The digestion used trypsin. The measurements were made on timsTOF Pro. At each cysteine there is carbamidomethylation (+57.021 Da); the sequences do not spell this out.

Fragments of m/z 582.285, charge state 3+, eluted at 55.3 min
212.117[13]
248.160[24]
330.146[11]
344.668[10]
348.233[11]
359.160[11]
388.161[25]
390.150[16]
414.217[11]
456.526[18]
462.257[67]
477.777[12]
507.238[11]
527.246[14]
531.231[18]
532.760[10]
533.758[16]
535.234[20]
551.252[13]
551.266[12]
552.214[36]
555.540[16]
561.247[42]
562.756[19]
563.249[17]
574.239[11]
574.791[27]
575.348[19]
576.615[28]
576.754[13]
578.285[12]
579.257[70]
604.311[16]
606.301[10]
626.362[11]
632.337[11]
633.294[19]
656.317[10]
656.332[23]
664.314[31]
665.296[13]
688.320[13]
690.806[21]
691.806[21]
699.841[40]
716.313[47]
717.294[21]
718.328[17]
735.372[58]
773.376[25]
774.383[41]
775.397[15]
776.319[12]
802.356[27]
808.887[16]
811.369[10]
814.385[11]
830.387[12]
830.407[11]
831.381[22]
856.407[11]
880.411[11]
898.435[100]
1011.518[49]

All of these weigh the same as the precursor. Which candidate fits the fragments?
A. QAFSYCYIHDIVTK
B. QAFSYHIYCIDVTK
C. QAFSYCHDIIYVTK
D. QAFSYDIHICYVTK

Answer: B
b and y ions matched to peaks: 7 for A, 11 for B, 6 for C and 6 for D.

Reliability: high
Fragment matches: 248.160: y2, 330.146: b3-NH3, 388.161: internal-SYH, 414.217: internal-YHI, 462.257: y4, 535.234: internal-FSYH, 552.214: internal-YCID, 574.791: y9 2+, 575.348: y5, 576.615: precursor-NH3 3+, 576.754: b9-H2O 2+, 579.257: b5-H2O, 633.294: b10-H2O 2+, 656.317: y10 2+, 690.806: b11-H2O 2+, 699.841: y11 2+, 716.313: b6-H2O, 717.294: b6-NH3, 735.372: y6, 773.376: y12 2+, 808.887: y13 2+, 830.387: b7-NH3, 898.435: y7, 1011.518: y8